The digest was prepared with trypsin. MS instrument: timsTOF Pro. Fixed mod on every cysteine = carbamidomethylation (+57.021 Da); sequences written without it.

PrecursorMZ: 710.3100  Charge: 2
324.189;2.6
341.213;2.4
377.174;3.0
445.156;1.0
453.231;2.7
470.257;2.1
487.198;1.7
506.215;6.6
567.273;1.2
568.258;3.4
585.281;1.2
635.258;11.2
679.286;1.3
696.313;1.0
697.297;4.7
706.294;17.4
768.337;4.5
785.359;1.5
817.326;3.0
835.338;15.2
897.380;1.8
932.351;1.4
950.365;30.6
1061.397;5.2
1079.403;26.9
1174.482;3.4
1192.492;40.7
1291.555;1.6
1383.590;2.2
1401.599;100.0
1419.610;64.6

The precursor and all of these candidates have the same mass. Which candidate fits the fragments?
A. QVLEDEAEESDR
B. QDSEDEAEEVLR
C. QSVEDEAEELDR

Answer A: QVLEDEAEESDR. Count the b and y ions that match: 13 for A, 1 for B and 1 for C.

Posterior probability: 0.99
Fragment matches: 1419.610 is parent; 1192.492 is y10; 950.365 is y8; 1079.403 is y9; 706.294 is y6; 835.338 is y7; 635.258 is y5; 506.215 is y4; 1061.397 is y9-H2O; 697.297 is b6-NH3; 768.337 is b7-NH3; 568.258 is b5-NH3; 1174.482 is y10-H2O; 817.326 is y7-H2O; 377.174 is y3; 453.231 is b4-NH3; 324.189 is b3-NH3; 341.213 is b3; 470.257 is b4; 897.380 is b8-NH3; 487.198 is internal LEDE; 1291.555 is y11; 785.359 is b7; 932.351 is y8-H2O; 567.273 is b5-H2O; 585.281 is b5; 696.313 is b6-H2O; 445.156 is internal EDEA